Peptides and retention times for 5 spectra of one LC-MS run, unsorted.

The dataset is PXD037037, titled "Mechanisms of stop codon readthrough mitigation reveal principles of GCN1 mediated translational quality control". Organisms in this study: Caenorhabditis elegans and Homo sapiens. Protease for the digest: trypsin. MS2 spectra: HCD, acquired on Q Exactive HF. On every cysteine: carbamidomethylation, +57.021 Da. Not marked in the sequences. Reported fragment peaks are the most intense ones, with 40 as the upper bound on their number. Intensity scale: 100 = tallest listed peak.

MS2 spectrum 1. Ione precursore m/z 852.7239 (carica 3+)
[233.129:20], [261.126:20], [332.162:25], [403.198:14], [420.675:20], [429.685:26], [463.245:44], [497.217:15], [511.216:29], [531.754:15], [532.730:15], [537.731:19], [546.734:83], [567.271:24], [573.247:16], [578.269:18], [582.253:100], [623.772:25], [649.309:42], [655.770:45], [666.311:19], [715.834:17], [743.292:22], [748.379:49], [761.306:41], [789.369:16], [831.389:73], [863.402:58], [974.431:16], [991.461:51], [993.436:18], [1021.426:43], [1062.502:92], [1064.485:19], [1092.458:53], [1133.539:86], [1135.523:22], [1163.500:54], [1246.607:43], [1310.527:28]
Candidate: ADRDESSPYAAM[Oxidation]LAAQDVADRCK - 99%
Matched peaks: b11++ 582.253, y9 1062.502, y10 1133.539, b10++ 546.734, p-CH4SO+++ 831.389, y7 863.402, b11 1163.500, b10 1092.458, y8 991.461, y6 748.379, b12++ 655.770, y3 463.245, b9 1021.426, y5 649.309, b7 761.306, b9++ 511.216, b12 1310.527, b8++ 429.685, int(PYA) 332.162, y10++ 567.271, b7-H2O 743.292, b8-H2O++ 420.675, int(PY-CO) 233.129, int(PY) 261.126, b10-H2O++ 537.731, y4 578.269, b11-H2O++ 573.247, y8-NH3 974.431, y9++ 531.754, int(PYAA) 403.198
Eluted at 77.2 min

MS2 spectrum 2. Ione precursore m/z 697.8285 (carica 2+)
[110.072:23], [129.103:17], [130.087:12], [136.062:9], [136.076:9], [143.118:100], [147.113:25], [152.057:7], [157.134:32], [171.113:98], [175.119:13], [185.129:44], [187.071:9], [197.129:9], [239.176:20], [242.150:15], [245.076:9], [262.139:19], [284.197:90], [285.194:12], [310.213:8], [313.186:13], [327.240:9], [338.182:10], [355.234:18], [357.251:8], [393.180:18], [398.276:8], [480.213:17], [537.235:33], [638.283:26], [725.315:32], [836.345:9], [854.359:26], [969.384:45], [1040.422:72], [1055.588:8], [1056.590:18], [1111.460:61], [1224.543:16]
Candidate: GILAADESTGSMDK - 99%
Matched peaks: a2 143.118, b2 171.113, b3 284.197, y10 1040.422, y11 1111.460, y9 969.384, int(LA) 185.129, y5 537.235, y7 725.315, int(LA-CO) 157.134, y6 638.283, y8 854.359, y1 147.113, y2 262.139, b4 355.234, y3 393.180, y4 480.213, y1-H2O 129.103, y12 1224.543, y1-NH3 130.087, int(DE) 245.076, a4 327.240, int(AD) 187.071, y8-H2O 836.345
Eluted at 64.2 min

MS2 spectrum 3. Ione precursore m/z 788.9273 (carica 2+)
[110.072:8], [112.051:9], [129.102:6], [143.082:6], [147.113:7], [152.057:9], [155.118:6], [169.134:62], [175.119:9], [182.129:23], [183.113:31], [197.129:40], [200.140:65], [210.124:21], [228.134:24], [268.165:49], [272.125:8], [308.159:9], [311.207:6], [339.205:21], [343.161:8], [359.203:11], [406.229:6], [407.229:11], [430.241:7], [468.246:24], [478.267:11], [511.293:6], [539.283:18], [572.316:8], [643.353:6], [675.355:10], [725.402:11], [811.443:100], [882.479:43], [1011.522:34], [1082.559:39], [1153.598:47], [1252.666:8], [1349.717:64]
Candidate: QVPVAAEAPAAAAAPSR - 99%
Matched peaks: y9 811.443, a2 200.140, y15 1349.717, int(VP-CO) 169.134, int(PVA) 268.165, y13 1153.598, y10 882.479, int(VP) 197.129, y12 1082.559, y11 1011.522, b2 228.134, int(PVAAE) 468.246, int(PVAA) 339.205, b2-H2O 210.124, int(PVAAEA) 539.283, b4-NH3 407.229, y3 359.203, b5-NH3 478.267, b3-NH3 308.159, y1 175.119, int(AAEA) 343.161, y14 1252.666, y6 572.316, int(AAE) 272.125, y4 430.241, y7 643.353, int(AA) 143.082, y9++ 406.229
Eluted at 71.7 min

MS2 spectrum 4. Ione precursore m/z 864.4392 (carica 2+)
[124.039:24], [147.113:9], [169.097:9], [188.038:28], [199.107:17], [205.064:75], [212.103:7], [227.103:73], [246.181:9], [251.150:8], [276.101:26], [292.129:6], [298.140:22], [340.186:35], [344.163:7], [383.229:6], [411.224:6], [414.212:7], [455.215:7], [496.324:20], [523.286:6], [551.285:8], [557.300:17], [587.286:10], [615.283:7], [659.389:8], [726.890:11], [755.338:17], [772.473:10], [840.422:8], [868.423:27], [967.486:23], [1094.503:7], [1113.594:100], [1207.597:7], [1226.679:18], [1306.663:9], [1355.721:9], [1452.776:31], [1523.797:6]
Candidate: GM[Oxidation]APELPEDLYHLVK - 99%
Matched peaks: y9 1113.594, b2 205.064, int(PE) 227.103, int(PEL) 340.186, y12 1452.776, b3 276.101, int(APE) 298.140, y4 496.324, y10 1226.679, y9++ 557.300, int(PEDLYH) 755.338, int(PE-CO) 199.107, y12++ 726.890, a6 587.286, y6 772.473, int(AP) 169.097, y11 1355.721, y2 246.181, y1 147.113, y5 659.389, b6-CH4SO 551.285, int(HL) 251.150, int(LYH) 414.212, b6 615.283, b3-CH4SO 212.103, int(LPED) 455.215, int(APEL) 411.224
Eluted at 135.2 min

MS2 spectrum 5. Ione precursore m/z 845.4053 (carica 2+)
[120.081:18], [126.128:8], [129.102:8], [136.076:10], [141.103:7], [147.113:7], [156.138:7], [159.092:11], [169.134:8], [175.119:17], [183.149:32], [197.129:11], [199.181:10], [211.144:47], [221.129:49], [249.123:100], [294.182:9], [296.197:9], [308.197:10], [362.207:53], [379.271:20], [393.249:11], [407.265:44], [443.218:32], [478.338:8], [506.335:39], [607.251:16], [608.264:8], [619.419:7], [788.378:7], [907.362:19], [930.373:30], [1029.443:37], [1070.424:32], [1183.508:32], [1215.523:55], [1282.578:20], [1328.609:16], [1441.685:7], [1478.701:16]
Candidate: TFLIWVNEEDHMR - 99%
Matched peaks: b2 249.123, y9 1215.523, b3 362.207, a2 221.129, y8 1029.443, y3 443.218, y7 930.373, imm. F 120.081, y1 175.119, y10 1328.609, imm. W 159.092, y9++ 608.264, y11 1441.685
Eluted at 130.2 min